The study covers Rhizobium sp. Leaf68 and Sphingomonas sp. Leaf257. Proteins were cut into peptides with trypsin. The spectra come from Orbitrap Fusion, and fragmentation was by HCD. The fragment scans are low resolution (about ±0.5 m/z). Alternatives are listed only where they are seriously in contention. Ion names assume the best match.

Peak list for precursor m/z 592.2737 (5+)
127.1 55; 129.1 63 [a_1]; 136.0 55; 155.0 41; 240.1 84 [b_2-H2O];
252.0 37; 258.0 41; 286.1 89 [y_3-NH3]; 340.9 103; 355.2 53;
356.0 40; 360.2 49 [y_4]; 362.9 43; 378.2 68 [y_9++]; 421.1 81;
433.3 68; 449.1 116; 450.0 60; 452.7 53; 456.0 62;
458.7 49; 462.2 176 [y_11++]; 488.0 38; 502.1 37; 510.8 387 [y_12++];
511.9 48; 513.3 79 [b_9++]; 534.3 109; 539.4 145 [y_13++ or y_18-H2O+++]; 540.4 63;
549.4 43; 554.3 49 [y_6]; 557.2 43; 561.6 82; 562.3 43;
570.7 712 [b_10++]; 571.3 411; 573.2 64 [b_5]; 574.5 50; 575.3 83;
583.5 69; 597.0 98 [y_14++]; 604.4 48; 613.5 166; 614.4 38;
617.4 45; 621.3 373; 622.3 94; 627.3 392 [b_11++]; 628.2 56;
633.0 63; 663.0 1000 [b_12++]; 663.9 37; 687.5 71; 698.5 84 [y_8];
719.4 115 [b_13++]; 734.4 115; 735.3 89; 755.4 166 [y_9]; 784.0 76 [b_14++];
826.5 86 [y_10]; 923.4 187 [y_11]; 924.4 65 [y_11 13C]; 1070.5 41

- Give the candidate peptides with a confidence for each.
  RTEADHAEDDIAIEQADGPPAGGSGHGGAR, very high, 99%